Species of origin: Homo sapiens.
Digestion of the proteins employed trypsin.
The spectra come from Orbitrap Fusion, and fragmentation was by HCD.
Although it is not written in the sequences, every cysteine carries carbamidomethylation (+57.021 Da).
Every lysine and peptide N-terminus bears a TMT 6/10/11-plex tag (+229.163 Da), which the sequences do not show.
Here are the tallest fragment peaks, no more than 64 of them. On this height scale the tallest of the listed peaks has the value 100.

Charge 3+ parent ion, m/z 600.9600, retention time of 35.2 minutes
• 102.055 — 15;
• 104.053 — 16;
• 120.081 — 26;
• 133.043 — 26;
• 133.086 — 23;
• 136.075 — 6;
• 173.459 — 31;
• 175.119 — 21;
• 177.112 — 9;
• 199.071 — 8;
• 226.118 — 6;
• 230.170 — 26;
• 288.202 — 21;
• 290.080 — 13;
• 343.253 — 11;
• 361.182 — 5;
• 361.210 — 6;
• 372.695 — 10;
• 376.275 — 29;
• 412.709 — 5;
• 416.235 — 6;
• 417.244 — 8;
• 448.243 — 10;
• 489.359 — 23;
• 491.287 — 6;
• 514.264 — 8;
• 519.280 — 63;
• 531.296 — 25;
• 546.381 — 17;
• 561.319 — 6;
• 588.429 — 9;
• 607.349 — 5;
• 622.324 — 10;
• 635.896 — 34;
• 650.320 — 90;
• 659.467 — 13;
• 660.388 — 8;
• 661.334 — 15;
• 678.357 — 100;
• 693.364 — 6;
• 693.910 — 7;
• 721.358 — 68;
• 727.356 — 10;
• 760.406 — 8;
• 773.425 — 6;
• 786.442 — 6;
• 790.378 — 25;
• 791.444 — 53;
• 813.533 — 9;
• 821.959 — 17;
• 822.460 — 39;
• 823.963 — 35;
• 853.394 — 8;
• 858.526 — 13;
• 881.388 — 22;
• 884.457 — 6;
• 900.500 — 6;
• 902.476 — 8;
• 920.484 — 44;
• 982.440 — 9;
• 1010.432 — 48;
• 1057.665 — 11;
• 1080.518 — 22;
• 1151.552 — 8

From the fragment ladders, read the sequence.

Precursor m/z = 600.9600, charge = 3+, neutral mass = 1799.858 Da.

From a start of water plus a proton (19.018), the y ions read from the C-terminal end:
y1 175.119: +156.101 = R
y2 288.202: +113.083 = L/I
y3 417.244: +129.042 = E
y5 678.357: +261.113 = a gap (could be F + N, in either order)
y6 791.444: +113.087 = L/I
y7 920.484: +129.040 = E
y8 1080.518: +160.034 = C(+57.02)
y9 1151.552: +71.034 = A
Interval from the last y ion to the full peptide (MH+): 649.31 = a gap (residues unknown)

b series | from N-terminus | start H+ (1.007):
b1 361.210: +360.203 = M with the terminal +229.16
b2 448.243: +87.033 = S
b3 519.280: +71.037 = A
b4 650.320: +131.040 = M
b5 721.358: +71.038 = A
b6 881.388: +160.030 = C(+57.02)
b7 1010.432: +129.044 = E

Reading, N- to C-terminus: MSAMACEL(261.113 Da)ELR (unresolved stretches are given as masses). L stands for leucine or isoleucine, which have the same mass.

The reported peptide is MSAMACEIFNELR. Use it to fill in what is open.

FN accounts for the 261.113 gap (calc. 261.111).
The peptide's calculated mass is 1799.857 Da.

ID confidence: 0.99
Fragment matches:
m/z 102.055: immonium E
m/z 104.053: immonium M
m/z 120.081: immonium F
m/z 133.043: immonium C(cam)
m/z 175.119: y(1)+
m/z 230.170: whole tag
m/z 288.202: y(2)+
m/z 290.080: internal CE
m/z 361.210: b(1)+
m/z 417.244: y(3)+
m/z 448.243: b(2)+
m/z 491.287: a(3)+
m/z 514.264: y(4)-NH3+
m/z 519.280: b(3)+
m/z 622.324: a(4)+
m/z 650.320: b(4)+
m/z 661.334: y(5)-NH3+
m/z 678.357: y(5)+
m/z 693.364: a(5)+
m/z 721.358: b(5)+
m/z 773.425: y(6)-H2O+
m/z 791.444: y(6)+
m/z 853.394: a(6)+
m/z 881.388: b(6)+
m/z 902.476: y(7)-H2O+
m/z 920.484: y(7)+
m/z 982.440: a(7)+
m/z 1010.432: b(7)+
m/z 1080.518: y(8)+
m/z 1151.552: y(9)+